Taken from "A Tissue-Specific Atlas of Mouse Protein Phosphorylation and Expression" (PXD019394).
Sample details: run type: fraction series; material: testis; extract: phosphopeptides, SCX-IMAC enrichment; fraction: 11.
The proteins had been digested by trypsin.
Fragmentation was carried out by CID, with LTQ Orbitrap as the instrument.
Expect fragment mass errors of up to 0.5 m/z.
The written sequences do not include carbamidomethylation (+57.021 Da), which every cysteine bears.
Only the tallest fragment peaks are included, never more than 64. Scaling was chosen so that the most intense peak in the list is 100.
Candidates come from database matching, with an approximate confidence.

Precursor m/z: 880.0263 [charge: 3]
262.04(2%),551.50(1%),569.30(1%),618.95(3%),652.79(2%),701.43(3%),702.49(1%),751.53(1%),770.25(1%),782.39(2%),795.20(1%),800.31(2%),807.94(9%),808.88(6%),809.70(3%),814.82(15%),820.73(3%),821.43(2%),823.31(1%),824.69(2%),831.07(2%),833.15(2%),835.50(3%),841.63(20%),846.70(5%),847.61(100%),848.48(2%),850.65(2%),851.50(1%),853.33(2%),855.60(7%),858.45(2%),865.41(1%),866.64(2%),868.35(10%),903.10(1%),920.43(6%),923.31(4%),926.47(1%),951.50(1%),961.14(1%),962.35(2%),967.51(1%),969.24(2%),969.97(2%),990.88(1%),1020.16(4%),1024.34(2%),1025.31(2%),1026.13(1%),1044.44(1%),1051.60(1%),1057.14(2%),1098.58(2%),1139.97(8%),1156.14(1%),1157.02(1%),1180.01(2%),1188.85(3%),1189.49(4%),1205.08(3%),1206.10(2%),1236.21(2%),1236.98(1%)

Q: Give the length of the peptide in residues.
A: The peptide is 23 residues long.

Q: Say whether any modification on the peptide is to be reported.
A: Affirmative: phosphorylation on S7 and phosphorylation on S11.

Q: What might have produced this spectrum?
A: TKTQEIS[Phospho]RPNS[Phospho]PSEGEGESSDSR, 85%; alternatively TKTQEIS[Phospho]RPNSPS[Phospho]EGEGESSDSR, 5%

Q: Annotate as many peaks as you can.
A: y2 = 262.04, y15²⁺ = 807.94, parent-H3PO4³⁺ = 847.61, b14²⁺ = 858.45, b7 = 868.35, y17-H3PO4²⁺ = 920.43, y9 = 923.31, y17²⁺ = 969.24, b8 = 1024.34, b8+i = 1025.31, b21-H3PO4²⁺ = 1139.97, b21-H2O²⁺ = 1180.01, b21²⁺ = 1188.85, y21²⁺ = 1205.08

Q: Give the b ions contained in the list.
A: b7, b8, b14 and b21.

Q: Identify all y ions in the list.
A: y2, y9, y15, y17 and y21.

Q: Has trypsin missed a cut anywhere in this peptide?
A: Missed after K2; count 1.